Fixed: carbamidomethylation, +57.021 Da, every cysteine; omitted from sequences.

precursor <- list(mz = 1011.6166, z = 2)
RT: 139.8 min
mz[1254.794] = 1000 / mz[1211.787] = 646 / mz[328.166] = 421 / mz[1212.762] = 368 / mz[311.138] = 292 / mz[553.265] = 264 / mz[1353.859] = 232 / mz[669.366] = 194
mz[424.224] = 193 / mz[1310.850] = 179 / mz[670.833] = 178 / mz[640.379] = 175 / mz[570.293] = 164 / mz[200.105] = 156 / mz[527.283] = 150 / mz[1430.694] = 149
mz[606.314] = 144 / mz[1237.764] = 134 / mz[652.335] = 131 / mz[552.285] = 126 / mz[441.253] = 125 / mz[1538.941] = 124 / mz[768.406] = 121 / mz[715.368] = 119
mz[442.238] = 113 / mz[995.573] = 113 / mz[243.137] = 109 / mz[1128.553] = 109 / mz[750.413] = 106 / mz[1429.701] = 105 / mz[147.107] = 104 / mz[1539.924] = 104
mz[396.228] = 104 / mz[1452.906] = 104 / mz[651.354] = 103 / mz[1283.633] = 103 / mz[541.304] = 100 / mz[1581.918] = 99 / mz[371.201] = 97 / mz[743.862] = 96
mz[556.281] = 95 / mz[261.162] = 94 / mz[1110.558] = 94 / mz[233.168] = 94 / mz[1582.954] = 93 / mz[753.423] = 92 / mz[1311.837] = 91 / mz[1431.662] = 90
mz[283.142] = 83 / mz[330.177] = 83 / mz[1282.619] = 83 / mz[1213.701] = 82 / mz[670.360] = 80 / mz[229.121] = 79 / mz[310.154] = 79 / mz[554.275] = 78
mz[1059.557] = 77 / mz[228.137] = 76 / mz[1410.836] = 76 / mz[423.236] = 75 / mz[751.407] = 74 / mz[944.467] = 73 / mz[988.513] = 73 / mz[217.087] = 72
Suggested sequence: QAQIEVVPSASALIIK(+43.01)ALK (confidence 20%) / QAQIEVVPSASALIIKALK(+43.01) (confidence 15%)
Precursor neutral mass: 2021.219 Da
Matched peaks for the leading candidate:
mz[1254.794] = 1000 y12 / mz[1211.787] = 646 unknown / mz[328.166] = 421 b3 / mz[1212.762] = 368 unknown / mz[311.138] = 292 b3-NH3 / mz[553.265] = 264 b5-NH3 / mz[1353.859] = 232 y13 / mz[669.366] = 194 b6
mz[424.224] = 193 b4-NH3 / mz[1310.850] = 179 unknown / mz[670.833] = 178 unknown / mz[640.379] = 175 unknown / mz[570.293] = 164 b5 / mz[200.105] = 156 b2 / mz[527.283] = 150 unknown / mz[1430.694] = 149 unknown
mz[606.314] = 144 unknown / mz[1237.764] = 134 y12-NH3 / mz[652.335] = 131 b6-NH3 / mz[552.285] = 126 b5-H2O / mz[441.253] = 125 b4 / mz[1538.941] = 124 unknown / mz[768.406] = 121 unknown / mz[715.368] = 119 unknown
mz[442.238] = 113 int. AQIE / mz[995.573] = 113 unknown / mz[243.137] = 109 int. IE / mz[1128.553] = 109 unknown / mz[750.413] = 106 b7-H2O / mz[1429.701] = 105 unknown / mz[147.107] = 104 unknown / mz[1539.924] = 104 unknown
mz[396.228] = 104 unknown / mz[1452.906] = 104 y14 / mz[651.354] = 103 b6-H2O / mz[1283.633] = 103 unknown / mz[541.304] = 100 unknown / mz[1581.918] = 99 unknown / mz[371.201] = 97 unknown / mz[743.862] = 96 unknown
mz[556.281] = 95 unknown / mz[261.162] = 94 unknown / mz[1110.558] = 94 unknown / mz[233.168] = 94 unknown / mz[1582.954] = 93 unknown / mz[753.423] = 92 unknown / mz[1311.837] = 91 unknown / mz[1431.662] = 90 unknown
mz[283.142] = 83 unknown / mz[330.177] = 83 unknown / mz[1282.619] = 83 unknown / mz[1213.701] = 82 unknown / mz[670.360] = 80 unknown / mz[229.121] = 79 int. EV / mz[310.154] = 79 b3-H2O / mz[554.275] = 78 unknown
mz[1059.557] = 77 unknown / mz[228.137] = 76 unknown / mz[1410.836] = 76 unknown / mz[423.236] = 75 b4-H2O / mz[751.407] = 74 b7-NH3 / mz[944.467] = 73 unknown / mz[988.513] = 73 unknown / mz[217.087] = 72 unknown

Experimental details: The sample under study is from Homo sapiens. Sample details: strain: HK-2; material: cells; treatment: sodium oxalate. The sample was digested using trypsin. How were the spectra acquired? On Q Exactive, using HCD.